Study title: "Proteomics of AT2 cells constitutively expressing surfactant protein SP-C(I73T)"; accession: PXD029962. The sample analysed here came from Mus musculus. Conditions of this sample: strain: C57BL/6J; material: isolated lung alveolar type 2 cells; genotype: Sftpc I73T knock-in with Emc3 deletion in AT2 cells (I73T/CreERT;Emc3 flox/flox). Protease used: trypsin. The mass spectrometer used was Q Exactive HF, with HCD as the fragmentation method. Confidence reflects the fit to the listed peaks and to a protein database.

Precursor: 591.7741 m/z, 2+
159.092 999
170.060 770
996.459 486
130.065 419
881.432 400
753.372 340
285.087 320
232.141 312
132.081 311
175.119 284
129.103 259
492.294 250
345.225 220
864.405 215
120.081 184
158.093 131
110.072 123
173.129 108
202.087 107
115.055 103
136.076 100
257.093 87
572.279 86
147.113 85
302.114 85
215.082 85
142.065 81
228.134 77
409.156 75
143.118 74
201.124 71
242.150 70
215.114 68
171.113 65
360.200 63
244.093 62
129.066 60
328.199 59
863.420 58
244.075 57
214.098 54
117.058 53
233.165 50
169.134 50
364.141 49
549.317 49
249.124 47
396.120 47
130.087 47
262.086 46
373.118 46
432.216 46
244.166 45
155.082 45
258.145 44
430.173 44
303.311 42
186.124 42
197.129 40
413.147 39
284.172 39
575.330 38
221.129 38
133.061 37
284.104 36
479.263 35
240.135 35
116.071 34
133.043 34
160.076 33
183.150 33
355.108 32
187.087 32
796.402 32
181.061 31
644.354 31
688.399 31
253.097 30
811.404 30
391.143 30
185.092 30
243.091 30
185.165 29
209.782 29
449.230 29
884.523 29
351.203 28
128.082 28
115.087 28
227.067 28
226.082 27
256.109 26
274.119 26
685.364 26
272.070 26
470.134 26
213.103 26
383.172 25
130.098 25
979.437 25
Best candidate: WDQC[Carbamidomethyl]TFLGR
Chance of being right: 99%
PTMs: carbamidomethylation on C4 | Intensity explained: 49% | Backbone bonds with an ion: 7 of 8 | Species: Mus musculus
Annotation: {"120.081": "Imm-F", "133.043": "Imm-C(cam)", "143.118": "int LG-CO", "158.093": "y(1)-NH3", "159.092": "Imm-W", "171.113": "int LG", "175.119": "y(1)", "215.114": "y(2)-NH3", "221.129": "int TF-CO", "232.141": "y(2)", "244.075": "int C[Carbamidomethyl]T-H2O", "244.093": "int DQ", "249.124": "int TF", "262.086": "int C[Carbamidomethyl]T", "274.119": "a(2)", "284.104": "b(2)-H2O", "302.114": "b(2)", "328.199": "y(3)-NH3", "345.225": "y(3)", "391.143": "int C[Carbamidomethyl]TF-H2O", "409.156": "int C[Carbamidomethyl]TF", "413.147": "b(3)-NH3", "430.173": "b(3)", "432.216": "y(7)-H2O(2+)", "492.294": "y(4)", "575.330": "y(5)-H2O", "753.372": "y(6)", "863.420": "y(7)-H2O", "864.405": "y(7)-NH3", "881.432": "y(7)", "979.437": "y(8)-NH3", "996.459": "y(8)"}